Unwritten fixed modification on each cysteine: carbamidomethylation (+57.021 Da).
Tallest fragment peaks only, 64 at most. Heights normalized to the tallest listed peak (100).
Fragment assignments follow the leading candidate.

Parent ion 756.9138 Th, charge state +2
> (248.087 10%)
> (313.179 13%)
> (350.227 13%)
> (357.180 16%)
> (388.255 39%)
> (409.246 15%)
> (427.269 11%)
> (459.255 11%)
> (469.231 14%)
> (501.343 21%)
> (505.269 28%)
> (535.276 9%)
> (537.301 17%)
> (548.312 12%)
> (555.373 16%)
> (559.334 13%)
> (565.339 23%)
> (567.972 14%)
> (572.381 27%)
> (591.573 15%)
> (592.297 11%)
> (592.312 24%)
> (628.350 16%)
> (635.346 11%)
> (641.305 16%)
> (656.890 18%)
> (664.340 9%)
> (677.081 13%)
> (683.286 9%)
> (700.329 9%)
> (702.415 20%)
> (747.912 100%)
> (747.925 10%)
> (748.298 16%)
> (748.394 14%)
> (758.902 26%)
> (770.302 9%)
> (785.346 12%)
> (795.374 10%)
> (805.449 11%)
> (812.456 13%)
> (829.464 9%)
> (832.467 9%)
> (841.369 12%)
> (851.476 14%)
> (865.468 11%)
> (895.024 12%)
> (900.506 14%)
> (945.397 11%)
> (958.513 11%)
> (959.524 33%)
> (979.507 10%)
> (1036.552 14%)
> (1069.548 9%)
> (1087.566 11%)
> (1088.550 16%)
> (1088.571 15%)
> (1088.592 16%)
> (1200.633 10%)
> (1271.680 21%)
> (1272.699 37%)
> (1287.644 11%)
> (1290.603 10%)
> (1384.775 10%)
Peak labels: 388.255 is y_3, 501.343 is y_4, 572.381 is y_5, 829.464 is y_7, 958.513 is y_8, 1087.566 is y_9, 1200.633 is y_10, 1271.680 is y_11, 1384.775 is y_12, 812.456 is y_7-NH3, 1069.548 is y_9-H2O, 535.276 is y_9-H2O++, 592.312 is y_10-NH3++, 409.246 is b_4-NH3, 537.301 is b_5-H2O, 795.374 is b_7-NH3, 747.912 is prec-H2O++, 748.394 is prec-NH3++, 1088.571 is y_9 iso1
Interpretation: QLALEEQEALLQK (confidence 99%)
PTMs: none
Calculated monoisotopic mass: 1511.8195 Da
Precursor error: -4.3 ppm
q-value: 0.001
Organism: Candidatus Lokiarchaeum
Neutral mass: 1511.813 Da
Residues the ladder does not order: Q7-E8, L11-K13

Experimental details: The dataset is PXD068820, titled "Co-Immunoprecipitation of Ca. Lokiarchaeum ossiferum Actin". The sample was prepared from Candidatus Lokiarchaeum ossiferum. Recorded for this sample: material: formaldehyde-crosslinked cell lysate; treatment: anti-Lokiactin antibody pull-down; extract: immunoprecipitation, on-bead digest. Protease used: trypsin. Measurements were performed with timsTOF HT as the instrument.